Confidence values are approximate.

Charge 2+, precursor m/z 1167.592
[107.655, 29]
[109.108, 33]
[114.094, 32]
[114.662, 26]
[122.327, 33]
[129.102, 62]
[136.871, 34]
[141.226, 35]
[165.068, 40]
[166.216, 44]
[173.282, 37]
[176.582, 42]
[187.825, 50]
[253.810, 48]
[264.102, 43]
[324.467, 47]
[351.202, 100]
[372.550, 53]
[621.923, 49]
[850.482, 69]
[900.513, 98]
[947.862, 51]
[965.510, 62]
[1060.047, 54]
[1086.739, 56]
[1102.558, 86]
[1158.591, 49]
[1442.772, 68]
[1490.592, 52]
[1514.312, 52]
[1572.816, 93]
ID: EKNEYVENILHDISWLGFK
Probability: 90%
PTMs: none; Molecular formula: C108H160N26O32; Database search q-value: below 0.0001; Precursor neutral mass: 2333.169 Da
Interpreted peaks: y3 at 351.20 | y9 at 1102.56 | y7 at 850.48 | y12 at 1442.77 | y8 at 965.51 | y1-H2O at 129.10 | prec-H2O 2+ at 1158.59

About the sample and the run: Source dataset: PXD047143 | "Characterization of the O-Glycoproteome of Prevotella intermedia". Organism(s): Prevotella intermedia ATCC 25611 = DSM 20706. Sample details: strain: ATCC 25611. Digest: trypsin. The instrument used was Orbitrap Fusion Lumos.